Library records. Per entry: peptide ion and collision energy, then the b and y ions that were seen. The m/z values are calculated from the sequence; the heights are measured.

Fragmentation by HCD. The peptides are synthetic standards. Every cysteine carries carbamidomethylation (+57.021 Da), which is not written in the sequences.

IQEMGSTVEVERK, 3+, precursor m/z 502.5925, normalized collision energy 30
<mz>147.11</mz><i>8</i> <y1+>
<mz>242.15</mz><i>43</i> <b2+>
<mz>266.17</mz><i>3</i> <y4++>
<mz>303.21</mz><i>19</i> <y2+>
<mz>330.69</mz><i>3</i> <y5++>
<mz>371.19</mz><i>10</i> <b3+>
<mz>380.22</mz><i>7</i> <y6++>
<mz>430.75</mz><i>8</i> <y7++>
<mz>432.26</mz><i>24</i> <y3+>
<mz>474.26</mz><i>13</i> <y8++>
<mz>502.77</mz><i>82</i> <y9++>
<mz>531.32</mz><i>43</i> <y4+>
<mz>568.29</mz><i>40</i> <y10++>
<mz>632.81</mz><i>61</i> <y11++>
<mz>660.37</mz><i>100</i> <y5+>
<mz>696.84</mz><i>28</i> <y12++>
<mz>759.44</mz><i>40</i> <y6+>
<mz>860.48</mz><i>27</i> <y7+>
<mz>947.52</mz><i>12</i> <y8+>
<mz>1004.54</mz><i>39</i> <y9+>
<mz>1135.58</mz><i>13</i> <y10+>

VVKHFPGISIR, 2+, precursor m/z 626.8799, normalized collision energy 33
<mz>175.12</mz><i>12</i> <y1+>
<mz>199.14</mz><i>5</i> <b2+>
<mz>288.20</mz><i>5</i> <y2+>
<mz>327.24</mz><i>2</i> <b3+>
<mz>375.24</mz><i>2</i> <y3+>
<mz>463.76</mz><i>28</i> <y8++>
<mz>527.81</mz><i>22</i> <y9++>
<mz>545.34</mz><i>4</i> <y5+>
<mz>577.35</mz><i>6</i> <y10++>
<mz>611.37</mz><i>13</i> <b5+>
<mz>642.39</mz><i>100</i> <y6+>
<mz>789.46</mz><i>60</i> <y7+>
<mz>926.52</mz><i>52</i> <y8+>
<mz>1054.62</mz><i>11</i> <y9+>

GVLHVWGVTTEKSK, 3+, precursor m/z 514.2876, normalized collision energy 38
<mz>147.11</mz><i>49</i> <y1+>
<mz>157.10</mz><i>23</i> <b2+>
<mz>234.14</mz><i>40</i> <y2+>
<mz>270.18</mz><i>4</i> <b3+>
<mz>296.67</mz><i>12</i> <y5++>
<mz>347.19</mz><i>18</i> <y6++>
<mz>362.24</mz><i>52</i> <y3+>
<mz>375.21</mz><i>2</i> <b7++>
<mz>407.24</mz><i>52</i> <b4+>
<mz>475.27</mz><i>2</i> <b9++>
<mz>491.28</mz><i>47</i> <y4+>
<mz>506.31</mz><i>48</i> <b5+>
<mz>592.33</mz><i>71</i> <y5+>
<mz>636.34</mz><i>10</i> <y11++>
<mz>692.39</mz><i>14</i> <b6+>
<mz>693.38</mz><i>86</i> <y6+>
<mz>742.42</mz><i>2</i> <y13++>
<mz>749.41</mz><i>100</i> <b7+>
<mz>792.45</mz><i>6</i> <y7+>
<mz>848.48</mz><i>14</i> <b8+>
<mz>849.47</mz><i>20</i> <y8+>
<mz>1035.55</mz><i>12</i> <y9+>
<mz>1134.62</mz><i>5</i> <y10+>

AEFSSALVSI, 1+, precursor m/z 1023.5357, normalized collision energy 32
<mz>132.10</mz><i>1</i> <y1+>
<mz>201.09</mz><i>86</i> <b2+>
<mz>219.13</mz><i>22</i> <y2+>
<mz>318.20</mz><i>6</i> <y3+>
<mz>348.16</mz><i>83</i> <b3+>
<mz>435.19</mz><i>40</i> <b4+>
<mz>522.22</mz><i>31</i> <b5+>
<mz>593.26</mz><i>100</i> <b6+>
<mz>706.34</mz><i>46</i> <b7+>
<mz>805.41</mz><i>7</i> <b8+>
<mz>892.44</mz><i>2</i> <b9+>

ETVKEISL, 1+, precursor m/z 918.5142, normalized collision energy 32
<mz>231.10</mz><i>16</i> <b2+>
<mz>330.17</mz><i>17</i> <b3+>
<mz>458.26</mz><i>28</i> <b4+>
<mz>587.30</mz><i>100</i> <b5+>
<mz>589.36</mz><i>31</i> <y5+>
<mz>688.42</mz><i>10</i> <y6+>
<mz>700.39</mz><i>58</i> <b6+>
<mz>787.42</mz><i>9</i> <b7+>

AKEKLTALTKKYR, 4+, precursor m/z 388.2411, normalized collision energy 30
<mz>175.12</mz><i>18</i> <y1+>
<mz>200.14</mz><i>16</i> <b2+>
<mz>229.14</mz><i>2</i> <b4++>
<mz>233.64</mz><i>8</i> <y3++>
<mz>285.68</mz><i>15</i> <b5++>
<mz>297.69</mz><i>10</i> <y4++>
<mz>327.53</mz><i>5</i> <y8+++>
<mz>329.18</mz><i>14</i> <b3+>
<mz>336.21</mz><i>5</i> <b6++>
<mz>338.18</mz><i>56</i> <y2+>
<mz>348.21</mz><i>34</i> <y5++>
<mz>371.73</mz><i>4</i> <b7++>
<mz>404.76</mz><i>42</i> <y6++>
<mz>404.93</mz><i>3</i> <b11+++>
<mz>407.93</mz><i>8</i> <y10+++>
<mz>440.27</mz><i>63</i> <y7++>
<mz>450.94</mz><i>9</i> <y11+++>
<mz>457.28</mz><i>13</i> <b4+>
<mz>466.28</mz><i>79</i> <y3+>
<mz>490.80</mz><i>100</i> <y8++>
<mz>493.64</mz><i>39</i> <y12+++>
<mz>547.34</mz><i>40</i> <y9++>
<mz>594.37</mz><i>35</i> <y4+>
<mz>611.39</mz><i>17</i> <y10++>
<mz>671.41</mz><i>5</i> <b6+>
<mz>675.91</mz><i>11</i> <y11++>
<mz>695.42</mz><i>48</i> <y5+>
<mz>742.45</mz><i>5</i> <b7+>
<mz>808.50</mz><i>16</i> <y6+>
<mz>855.53</mz><i>2</i> <b8+>
<mz>879.54</mz><i>6</i> <y7+>
<mz>980.59</mz><i>6</i> <y8+>

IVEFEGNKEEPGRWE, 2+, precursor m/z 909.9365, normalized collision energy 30
<mz>213.16</mz><i>43</i> <b2+>
<mz>334.14</mz><i>5</i> <y2+>
<mz>342.20</mz><i>30</i> <b3+>
<mz>489.27</mz><i>8</i> <b4+>
<mz>547.26</mz><i>5</i> <y4+>
<mz>601.28</mz><i>12</i> <y10++>
<mz>618.31</mz><i>5</i> <b5+>
<mz>644.32</mz><i>100</i> <y5+>
<mz>665.80</mz><i>10</i> <y11++>
<mz>739.34</mz><i>40</i> <y12++>
<mz>743.37</mz><i>15</i> <b13++>
<mz>773.36</mz><i>35</i> <y6+>
<mz>789.38</mz><i>2</i> <b7+>
<mz>803.86</mz><i>50</i> <y13++>
<mz>836.41</mz><i>5</i> <b14++>
<mz>853.39</mz><i>30</i> <y14++>
<mz>902.40</mz><i>35</i> <y7+>
<mz>1030.50</mz><i>20</i> <y8+>
<mz>1046.52</mz><i>12</i> <b9+>
<mz>1144.54</mz><i>10</i> <y9+>
<mz>1175.56</mz><i>22</i> <b10+>
<mz>1201.56</mz><i>48</i> <y10+>
<mz>1330.60</mz><i>22</i> <y11+>
<mz>1477.67</mz><i>18</i> <y12+>
<mz>1606.71</mz><i>18</i> <y13+>

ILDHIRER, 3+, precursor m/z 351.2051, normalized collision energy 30
<mz>175.12</mz><i>13</i> <y1+>
<mz>227.18</mz><i>1</i> <b2+>
<mz>287.18</mz><i>2</i> <y4++>
<mz>304.16</mz><i>3</i> <y2+>
<mz>355.71</mz><i>100</i> <y5++>
<mz>413.22</mz><i>41</i> <y6++>
<mz>460.26</mz><i>2</i> <y3+>
<mz>469.76</mz><i>93</i> <y7++>
<mz>573.35</mz><i>2</i> <y4+>

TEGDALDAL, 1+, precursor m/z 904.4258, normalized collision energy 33
<mz>132.10</mz><i>6</i> <y1+>
<mz>203.14</mz><i>19</i> <y2+>
<mz>231.10</mz><i>100</i> <b2+>
<mz>288.12</mz><i>34</i> <b3+>
<mz>318.17</mz><i>7</i> <y3+>
<mz>403.15</mz><i>81</i> <b4+>
<mz>474.18</mz><i>67</i> <b5+>
<mz>587.27</mz><i>16</i> <b6+>
<mz>702.29</mz><i>11</i> <b7+>

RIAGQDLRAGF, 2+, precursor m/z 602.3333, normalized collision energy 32
<mz>166.09</mz><i>5</i> <y1+>
<mz>223.11</mz><i>7</i> <y2+>
<mz>270.19</mz><i>3</i> <b2+>
<mz>294.14</mz><i>2</i> <y3+>
<mz>341.23</mz><i>2</i> <b3+>
<mz>398.25</mz><i>2</i> <b4+>
<mz>450.25</mz><i>2</i> <y4+>
<mz>455.76</mz><i>14</i> <b8++>
<mz>491.28</mz><i>2</i> <b9++>
<mz>519.79</mz><i>2</i> <b10++>
<mz>526.31</mz><i>5</i> <b5+>
<mz>563.33</mz><i>100</i> <y5+>
<mz>641.34</mz><i>98</i> <b6+>
<mz>754.42</mz><i>6</i> <b7+>
<mz>863.44</mz><i>4</i> <y8+>
<mz>934.47</mz><i>12</i> <y9+>
<mz>1047.56</mz><i>10</i> <y10+>

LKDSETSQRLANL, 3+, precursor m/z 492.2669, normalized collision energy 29
<mz>132.10</mz><i>42</i> <y1+>
<mz>242.19</mz><i>19</i> <b2+>
<mz>246.14</mz><i>12</i> <y2+>
<mz>337.67</mz><i>2</i> <b6++>
<mz>357.21</mz><i>8</i> <b3+>
<mz>444.25</mz><i>4</i> <b4+>
<mz>523.27</mz><i>15</i> <b9++>
<mz>573.29</mz><i>12</i> <b5+>
<mz>579.81</mz><i>15</i> <b10++>
<mz>586.37</mz><i>8</i> <y5+>
<mz>615.33</mz><i>42</i> <b11++>
<mz>672.35</mz><i>100</i> <b12++>
<mz>674.34</mz><i>6</i> <b6+>
<mz>681.35</mz><i>6</i> <y12++>
<mz>714.43</mz><i>13</i> <y6+>
<mz>801.46</mz><i>10</i> <y7+>
<mz>902.51</mz><i>4</i> <y8+>

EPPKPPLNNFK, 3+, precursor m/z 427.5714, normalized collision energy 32
<mz>147.11</mz><i>6</i> <y1+>
<mz>294.18</mz><i>8</i> <y2+>
<mz>366.71</mz><i>13</i> <y6++>
<mz>408.22</mz><i>6</i> <y3+>
<mz>415.23</mz><i>76</i> <y7++>
<mz>479.28</mz><i>7</i> <y8++>
<mz>522.27</mz><i>23</i> <y4+>
<mz>527.81</mz><i>3</i> <y9++>
<mz>635.35</mz><i>8</i> <y5+>
<mz>732.40</mz><i>33</i> <y6+>
<mz>829.46</mz><i>100</i> <y7+>